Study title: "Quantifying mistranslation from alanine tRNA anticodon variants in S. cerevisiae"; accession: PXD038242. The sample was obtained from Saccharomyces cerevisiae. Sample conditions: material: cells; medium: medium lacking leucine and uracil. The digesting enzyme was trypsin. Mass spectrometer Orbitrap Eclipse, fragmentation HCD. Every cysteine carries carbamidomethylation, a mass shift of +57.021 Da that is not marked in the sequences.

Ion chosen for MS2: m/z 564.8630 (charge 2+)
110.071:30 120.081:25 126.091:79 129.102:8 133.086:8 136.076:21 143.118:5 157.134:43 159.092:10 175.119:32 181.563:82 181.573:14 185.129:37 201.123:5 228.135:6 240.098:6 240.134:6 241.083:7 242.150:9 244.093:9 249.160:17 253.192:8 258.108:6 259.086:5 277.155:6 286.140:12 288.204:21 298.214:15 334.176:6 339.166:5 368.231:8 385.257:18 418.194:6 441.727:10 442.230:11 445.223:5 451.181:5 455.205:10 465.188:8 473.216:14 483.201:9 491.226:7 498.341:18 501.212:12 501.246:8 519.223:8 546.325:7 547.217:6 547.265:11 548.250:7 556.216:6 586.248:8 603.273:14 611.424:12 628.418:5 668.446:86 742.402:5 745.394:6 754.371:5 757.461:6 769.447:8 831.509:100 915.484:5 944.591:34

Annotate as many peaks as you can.
175.119 is y1 +R, 288.204 is y2 +L, 385.257 is y3 +P, 498.341 is y4 +L, 611.424 is y5 +I, 668.446 is y6 +G, 831.509 is y7 +Y, 944.591 is y8 +I, 185.129 is b2 +AI, 298.214 is b3 +I, 368.231 is y3-NH3, 157.134 is a2, 249.160 is int. IY-CO, 277.155 is int. IY, 334.176 is int. IYG, 136.076 is imm(Y)

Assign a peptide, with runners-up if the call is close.
1. AIIYGILPLR, 99%

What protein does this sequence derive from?
Protein SCD5 (SCD5, P34758), residues 190 to 199.

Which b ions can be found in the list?
b2 and b3.

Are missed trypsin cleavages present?
It has none.